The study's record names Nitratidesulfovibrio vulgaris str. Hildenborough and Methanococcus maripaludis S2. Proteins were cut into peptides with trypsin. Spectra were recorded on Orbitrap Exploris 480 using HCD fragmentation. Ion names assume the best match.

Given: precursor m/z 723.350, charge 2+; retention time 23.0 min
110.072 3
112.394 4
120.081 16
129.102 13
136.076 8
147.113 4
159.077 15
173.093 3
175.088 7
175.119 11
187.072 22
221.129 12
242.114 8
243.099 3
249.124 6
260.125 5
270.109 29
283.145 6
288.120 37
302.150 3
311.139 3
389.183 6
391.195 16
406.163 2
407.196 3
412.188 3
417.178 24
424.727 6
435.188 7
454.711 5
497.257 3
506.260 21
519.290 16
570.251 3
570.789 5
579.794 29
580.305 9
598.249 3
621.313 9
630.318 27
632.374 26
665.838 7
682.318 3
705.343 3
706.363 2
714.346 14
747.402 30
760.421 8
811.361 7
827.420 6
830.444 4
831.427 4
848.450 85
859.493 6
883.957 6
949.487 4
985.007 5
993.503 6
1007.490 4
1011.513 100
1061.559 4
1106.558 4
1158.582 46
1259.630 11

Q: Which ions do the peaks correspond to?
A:
y1: 175.119
y3: 391.195
y4: 519.290
y5: 632.374
y6: 747.402
y7: 848.450
y7++: 424.727
y8: 1011.513
y8++: 506.260
y9: 1158.582
y9++: 579.794
y10: 1259.630
y10++: 630.318
y11++: 665.838
b2: 187.072
b3: 288.120
b4: 435.188
b5: 598.249
y7-H2O: 830.444
y7-NH3: 831.427
y8-H2O: 993.503
y8-H2O++: 497.257
y9-H2O++: 570.789
y10-H2O++: 621.313
b3-H2O: 270.109
b4-H2O: 417.178
a2: 159.077
a3: 260.125
a4: 407.196
precursor-H2O++: 714.346
AT internal: 173.093
TF-CO internal: 221.129
TF internal: 249.124
FY-CO internal: 283.145
FY internal: 311.139
TFY internal: 412.188
immonium F: 120.081
immonium Y: 136.076

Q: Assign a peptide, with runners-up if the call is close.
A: DATFYTDLKSER - firm

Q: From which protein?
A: HEPN domain-containing protein (MMP0531, Q6LZU2, Methanococcus maripaludis), residues 122 to 133.

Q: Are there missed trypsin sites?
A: 1 in total, after K9.

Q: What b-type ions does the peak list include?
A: b2, b3, b4 and b5.